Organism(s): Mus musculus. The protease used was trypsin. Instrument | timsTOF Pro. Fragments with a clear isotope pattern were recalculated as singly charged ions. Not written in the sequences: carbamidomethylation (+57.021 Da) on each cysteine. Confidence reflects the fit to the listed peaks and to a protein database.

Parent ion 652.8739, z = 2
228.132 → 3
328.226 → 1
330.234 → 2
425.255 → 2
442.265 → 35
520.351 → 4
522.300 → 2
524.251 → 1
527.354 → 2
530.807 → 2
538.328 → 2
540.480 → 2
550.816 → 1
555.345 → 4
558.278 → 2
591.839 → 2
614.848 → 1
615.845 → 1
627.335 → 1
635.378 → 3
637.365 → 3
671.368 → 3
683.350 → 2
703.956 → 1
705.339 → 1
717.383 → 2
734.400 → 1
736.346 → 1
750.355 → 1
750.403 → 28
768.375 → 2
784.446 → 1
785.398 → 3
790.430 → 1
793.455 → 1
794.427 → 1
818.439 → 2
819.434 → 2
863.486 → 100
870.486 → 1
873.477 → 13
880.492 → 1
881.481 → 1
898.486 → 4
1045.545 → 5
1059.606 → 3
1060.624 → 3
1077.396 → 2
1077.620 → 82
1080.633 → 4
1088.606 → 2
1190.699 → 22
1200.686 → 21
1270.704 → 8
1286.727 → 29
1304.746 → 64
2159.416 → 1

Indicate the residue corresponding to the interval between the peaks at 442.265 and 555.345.
They sit 113.080 apart, and that matches leucine or isoleucine (L/I) (residue mass 113.084).

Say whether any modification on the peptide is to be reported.
Yes, report hydroxyisobutyrylation on K3.

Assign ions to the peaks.
520.35 is y4, 635.38 is y5 +D, 750.40 is y6 +D, 863.49 is y7 +L, 1077.62 is y8 +K[hydroxyisobutyryl], 1190.70 is y9 +L, 228.13 is b2 +NL, 442.27 is b3 +K[hydroxyisobutyryl], 555.35 is b4 +L, 785.40 is b6 +DD, 898.49 is b7 +L, 1045.55 is b8 +F, 1059.61 is y8-H2O, 530.81 is y8-NH3++, 538.33 is b4-NH3, 768.38 is b6-NH3, 880.49 is b7-H2O, 527.35 is a4, 870.49 is a7, 1304.75 is prec, 558.28 is K[hydroxyisobutyryl]LDD internal

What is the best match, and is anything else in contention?
NLK[hydroxyisobutyryl]LDDLFLK
Match confidence: 0.90

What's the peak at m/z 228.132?
At m/z 228.132 the ion is b2, which denotes the first 2 residues (NL), charge 1+.